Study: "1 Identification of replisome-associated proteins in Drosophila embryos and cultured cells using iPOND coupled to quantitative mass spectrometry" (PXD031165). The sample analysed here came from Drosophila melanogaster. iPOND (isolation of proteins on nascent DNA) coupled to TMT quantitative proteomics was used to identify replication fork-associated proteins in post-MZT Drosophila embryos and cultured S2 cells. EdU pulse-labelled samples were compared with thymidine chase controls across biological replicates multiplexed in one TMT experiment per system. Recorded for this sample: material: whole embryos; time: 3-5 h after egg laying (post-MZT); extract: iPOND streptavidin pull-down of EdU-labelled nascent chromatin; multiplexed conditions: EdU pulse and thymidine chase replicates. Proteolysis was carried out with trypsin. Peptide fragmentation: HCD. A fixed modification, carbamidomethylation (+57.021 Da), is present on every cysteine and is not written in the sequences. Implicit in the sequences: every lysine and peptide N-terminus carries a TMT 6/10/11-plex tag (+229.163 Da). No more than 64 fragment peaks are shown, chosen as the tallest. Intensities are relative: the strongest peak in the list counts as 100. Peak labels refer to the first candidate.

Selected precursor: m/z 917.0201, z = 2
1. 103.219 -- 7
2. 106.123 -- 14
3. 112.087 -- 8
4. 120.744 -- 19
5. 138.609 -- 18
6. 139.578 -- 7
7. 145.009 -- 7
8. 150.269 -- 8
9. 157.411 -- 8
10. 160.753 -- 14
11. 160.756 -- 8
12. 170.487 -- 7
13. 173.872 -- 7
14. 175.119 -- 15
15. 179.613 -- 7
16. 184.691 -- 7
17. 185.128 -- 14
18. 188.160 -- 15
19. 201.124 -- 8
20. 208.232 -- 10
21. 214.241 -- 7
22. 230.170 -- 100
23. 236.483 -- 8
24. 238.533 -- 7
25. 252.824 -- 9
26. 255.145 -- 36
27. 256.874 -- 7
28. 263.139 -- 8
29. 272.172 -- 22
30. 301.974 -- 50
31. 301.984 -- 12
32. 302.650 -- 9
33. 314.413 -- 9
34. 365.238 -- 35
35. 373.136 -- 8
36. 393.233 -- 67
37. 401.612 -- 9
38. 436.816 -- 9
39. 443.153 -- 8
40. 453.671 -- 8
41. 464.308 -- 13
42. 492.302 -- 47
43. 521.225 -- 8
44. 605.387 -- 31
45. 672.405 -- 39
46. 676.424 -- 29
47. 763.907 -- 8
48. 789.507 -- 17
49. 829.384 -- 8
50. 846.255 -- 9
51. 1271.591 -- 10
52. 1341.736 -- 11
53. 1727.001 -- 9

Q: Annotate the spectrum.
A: y1 175.119 | y2 272.172 | y6 672.405 | y13 1341.736 | b1 393.233 | b2 492.302 | b3 605.387 | b4 676.424 | b5 789.507 | y2-NH3 255.145 | a1 365.238 | a2 464.308 | int(LA) 185.128 | int(EAGD) 373.136 | imm R-NH3 112.087 | tag ion 230.170

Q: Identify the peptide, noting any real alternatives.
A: YVLALEAGDITSVPR - 0.99

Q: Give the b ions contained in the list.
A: b1, b2, b3, b4 and b5.